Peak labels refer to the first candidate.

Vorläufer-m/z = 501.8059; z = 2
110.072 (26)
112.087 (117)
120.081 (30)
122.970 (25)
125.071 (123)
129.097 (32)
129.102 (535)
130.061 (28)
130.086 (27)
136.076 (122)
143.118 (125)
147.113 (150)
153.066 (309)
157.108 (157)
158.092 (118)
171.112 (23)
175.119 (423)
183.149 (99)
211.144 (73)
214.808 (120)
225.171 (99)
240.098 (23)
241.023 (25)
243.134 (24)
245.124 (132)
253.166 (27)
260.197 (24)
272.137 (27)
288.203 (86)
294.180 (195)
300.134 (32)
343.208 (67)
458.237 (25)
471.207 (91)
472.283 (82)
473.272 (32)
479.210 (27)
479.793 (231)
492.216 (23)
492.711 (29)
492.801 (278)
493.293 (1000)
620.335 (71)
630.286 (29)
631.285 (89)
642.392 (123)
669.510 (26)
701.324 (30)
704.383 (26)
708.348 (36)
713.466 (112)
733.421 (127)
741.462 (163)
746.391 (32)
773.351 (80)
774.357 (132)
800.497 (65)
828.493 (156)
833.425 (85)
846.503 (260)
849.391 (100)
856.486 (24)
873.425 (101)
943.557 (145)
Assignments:
y1 +R 175.119
y6 620.335
y7 +L 733.421
y8 +L 846.503
b6 642.392
b7 +V 741.462
b8 +S 828.493
y1-18 157.108
y1-17 158.092
y2-17 245.124
y3-18 343.208
b2-17 253.166
a7 713.466
a8 800.497
precursor-18(2+) 492.801
precursor-17(2+) 493.293
R-17 immonium 112.087
Candidates: {"RLLTTGVSR": "very strong"}
Modified residues: none | Error: -0.9 ppm | Cleavages seen: 6 of 8 | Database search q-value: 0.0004 | Source protein: Coronin-2B (Coro2b, Q8BH44) | Residues: 236-244 | Organism: Mus musculus

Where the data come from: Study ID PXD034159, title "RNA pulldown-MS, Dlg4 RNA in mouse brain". The sample is from Mus musculus. The sample: material: brain lysate; extract: RNA pulldown eluate (biotin elution). The peptides result from digestion with trypsin. Instrument for these spectra: Q Exactive HF.